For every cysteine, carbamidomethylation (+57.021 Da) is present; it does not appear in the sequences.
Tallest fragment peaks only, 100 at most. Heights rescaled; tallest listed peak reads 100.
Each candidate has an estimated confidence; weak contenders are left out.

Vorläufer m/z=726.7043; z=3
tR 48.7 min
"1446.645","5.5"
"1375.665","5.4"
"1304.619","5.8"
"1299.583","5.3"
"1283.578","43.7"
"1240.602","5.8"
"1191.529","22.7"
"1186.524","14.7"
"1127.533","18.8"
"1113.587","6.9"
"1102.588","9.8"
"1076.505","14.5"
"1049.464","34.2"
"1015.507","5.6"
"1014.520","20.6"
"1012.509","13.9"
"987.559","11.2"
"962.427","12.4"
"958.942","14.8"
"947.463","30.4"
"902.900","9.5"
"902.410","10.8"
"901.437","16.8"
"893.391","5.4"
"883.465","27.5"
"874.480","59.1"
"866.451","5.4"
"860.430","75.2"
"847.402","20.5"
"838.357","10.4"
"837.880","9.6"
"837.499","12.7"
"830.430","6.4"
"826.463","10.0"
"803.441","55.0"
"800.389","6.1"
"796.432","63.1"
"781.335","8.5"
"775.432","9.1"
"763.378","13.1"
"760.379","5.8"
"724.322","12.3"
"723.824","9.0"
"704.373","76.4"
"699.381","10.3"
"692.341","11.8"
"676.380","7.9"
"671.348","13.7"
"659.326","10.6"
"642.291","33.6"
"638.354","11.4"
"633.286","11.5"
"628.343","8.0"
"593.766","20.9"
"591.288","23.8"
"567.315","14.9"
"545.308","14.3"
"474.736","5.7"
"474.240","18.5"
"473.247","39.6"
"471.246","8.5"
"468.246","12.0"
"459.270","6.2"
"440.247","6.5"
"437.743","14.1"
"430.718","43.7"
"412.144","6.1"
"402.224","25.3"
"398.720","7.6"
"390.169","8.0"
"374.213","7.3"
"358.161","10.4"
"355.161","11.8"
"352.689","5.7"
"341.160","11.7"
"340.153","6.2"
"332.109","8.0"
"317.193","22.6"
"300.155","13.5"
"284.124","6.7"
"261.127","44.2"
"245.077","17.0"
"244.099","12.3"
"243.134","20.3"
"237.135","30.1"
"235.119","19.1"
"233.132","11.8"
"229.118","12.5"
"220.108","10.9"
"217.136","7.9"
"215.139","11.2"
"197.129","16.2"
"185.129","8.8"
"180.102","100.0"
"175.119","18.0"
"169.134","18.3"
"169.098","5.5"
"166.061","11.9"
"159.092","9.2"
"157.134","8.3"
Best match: VHPDAALVALDESPAM[Oxidation]LDAAR - 90%
Chemical formula: C93H152N26O32S | Monoisotopic mass: 2177.0787 Da | Mass error: +5.7 ppm | Matched intensity: 48% | Bonds covered: 14 of 20 | Protein: Methyltransferase (FRAAL6820, Q0RAU7) | Residues whose order the peaks leave open: V1-H2, P3-A6, L17-D18
Peaks accounted for:
175.119,y1
317.193,y3
545.308,y5
692.341,y6
763.378,y7
860.430,y8
430.718,y8²⁺
947.463,y9
1076.505,y10
1191.529,y11
1304.619,y12
1375.665,y13
237.135,b2
591.288,b6
704.373,b7
352.689,b7²⁺
803.441,b8
402.224,b8²⁺
874.480,b9
437.743,b9²⁺
987.559,b10
1102.588,b11
628.343,y6-CH4SO
699.381,y7-CH4SO
796.432,y8-CH4SO
398.720,y8-CH4SO²⁺
883.465,y9-CH4SO
1012.509,y10-CH4SO
1127.533,y11-CH4SO
676.380,a7
284.124,int. PDA
300.155,int. ALD
332.109,int. DES
340.153,int. LDE-H2O
355.161,int. PDAA
358.161,int. LDE
468.246,int. PDAAL
567.315,int. PDAALV
Probably co-isolated: IM[Oxidation]LEIDYPHSDSTWPNSR/3 at m/z 726.34, with b2 261.127, b3 374.213, y4 473.247, y5 659.326, y6 760.379, y7 847.402, y8 962.427, y9 1049.464, y10 1186.524, y11 1283.578, y12 1446.645

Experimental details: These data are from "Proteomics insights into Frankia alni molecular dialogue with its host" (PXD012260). The sample is from Frankia alni ACN14a. Conditions of this sample: strain: ACN14a. The protease here was trypsin. The instrument was Q Exactive.